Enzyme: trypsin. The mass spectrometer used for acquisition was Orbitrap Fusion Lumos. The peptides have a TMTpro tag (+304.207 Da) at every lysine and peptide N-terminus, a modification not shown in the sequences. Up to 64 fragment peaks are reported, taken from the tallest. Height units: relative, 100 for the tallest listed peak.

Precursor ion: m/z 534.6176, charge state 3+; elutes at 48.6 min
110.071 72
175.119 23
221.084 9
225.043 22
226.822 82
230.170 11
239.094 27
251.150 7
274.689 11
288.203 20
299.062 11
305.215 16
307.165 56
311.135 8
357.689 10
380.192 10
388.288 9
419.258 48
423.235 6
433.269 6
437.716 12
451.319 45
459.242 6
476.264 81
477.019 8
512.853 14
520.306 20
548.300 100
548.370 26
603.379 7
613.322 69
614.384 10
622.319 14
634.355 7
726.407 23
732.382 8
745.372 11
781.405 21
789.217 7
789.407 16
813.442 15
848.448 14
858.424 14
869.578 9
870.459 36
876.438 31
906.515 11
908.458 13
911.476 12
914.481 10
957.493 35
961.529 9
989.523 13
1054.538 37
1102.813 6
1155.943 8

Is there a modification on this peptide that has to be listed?
None.

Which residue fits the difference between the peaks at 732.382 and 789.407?
The residue matching the gap of 57.025 is glycine (G), residue mass 57.021.

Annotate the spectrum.
y1 +R at 175.119; y4 +GLM at 476.264; y5 +H at 613.322; y5^2 at 307.165; y6 +L at 726.407; y7 +S at 813.442; y8 +G at 870.459; y9 +S at 957.493; y10 +P at 1054.538; b1 +N at 419.258; b2 +E at 548.300; b4 +PS at 732.382; b5 +G at 789.407; b6 +S at 876.438; b7 +L at 989.523; y4-NH3 at 459.242; b6-H2O at 858.424; a2 at 520.306; a6 at 848.448; a7 at 961.529; internal LH at 251.150; immonium H at 110.071; cleaved tag at 305.215

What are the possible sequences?
NEPSGSLHGLMR (confidence 0.99)

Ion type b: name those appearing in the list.
b1, b2, b4, b5, b6 and b7.

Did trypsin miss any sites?
No site was missed.

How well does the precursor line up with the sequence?
Taking 534.6178 as the calculated m/z, the error equals -0.4 ppm.